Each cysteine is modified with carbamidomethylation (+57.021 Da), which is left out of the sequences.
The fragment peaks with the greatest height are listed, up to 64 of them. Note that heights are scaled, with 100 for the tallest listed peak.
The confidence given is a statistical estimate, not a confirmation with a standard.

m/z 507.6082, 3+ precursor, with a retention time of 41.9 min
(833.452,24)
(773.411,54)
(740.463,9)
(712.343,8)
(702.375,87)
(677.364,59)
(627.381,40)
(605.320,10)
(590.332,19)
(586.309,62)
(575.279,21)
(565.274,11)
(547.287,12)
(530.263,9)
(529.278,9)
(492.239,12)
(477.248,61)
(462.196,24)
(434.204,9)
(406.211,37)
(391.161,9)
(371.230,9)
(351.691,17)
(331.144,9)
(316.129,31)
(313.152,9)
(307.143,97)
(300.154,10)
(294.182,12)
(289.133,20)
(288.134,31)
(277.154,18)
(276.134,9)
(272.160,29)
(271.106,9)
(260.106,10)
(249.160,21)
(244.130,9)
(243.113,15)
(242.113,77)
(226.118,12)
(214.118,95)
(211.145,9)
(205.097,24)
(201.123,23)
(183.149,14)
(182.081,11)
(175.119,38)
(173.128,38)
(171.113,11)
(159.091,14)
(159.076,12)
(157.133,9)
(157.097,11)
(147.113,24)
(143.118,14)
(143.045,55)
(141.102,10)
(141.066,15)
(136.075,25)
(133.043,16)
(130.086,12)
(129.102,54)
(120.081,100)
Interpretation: FGAN[Deamidated]AILGVSLAVCK (99%)
Theoretical neutral mass: 1519.8069 Da
Precursor mass error: -2.7 ppm
Matched intensity: 42%
Cleavages seen: 12 of 14
Order not fixed by the main ion series: F1-G2, G8-V9
Peak identities: imm. F = 120.081, y(2) = 307.143, y(4) = 477.248, y(6) = 677.364, y(1)-H2O = 129.102, y(3) = 406.211, internal SLA = 272.160, y(1) = 147.113, y(8) = 833.452, b(2) = 205.097, b(5) = 462.196, b(6) = 575.279, y(2)-H2O = 289.133, y(5) = 590.332, imm. C(cam) = 133.043, y(1)-NH3 = 130.086, a(6) = 547.287, internal GVS-H2O = 226.118, internal N[Deamidated]AI = 300.154, internal AVC = 331.144, a(5) = 434.204, internal GVS = 244.130, b(3) = 276.134, internal VSLA = 371.230, b(4) = 391.161

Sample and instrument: Organism of origin: Homo sapiens. Sample conditions: run type: fraction series; strain: MHCC97H; material: cells; health: hepatocellular carcinoma; method: Q Exactive, data-dependent LC-MS/MS. Fragmentation type: HCD.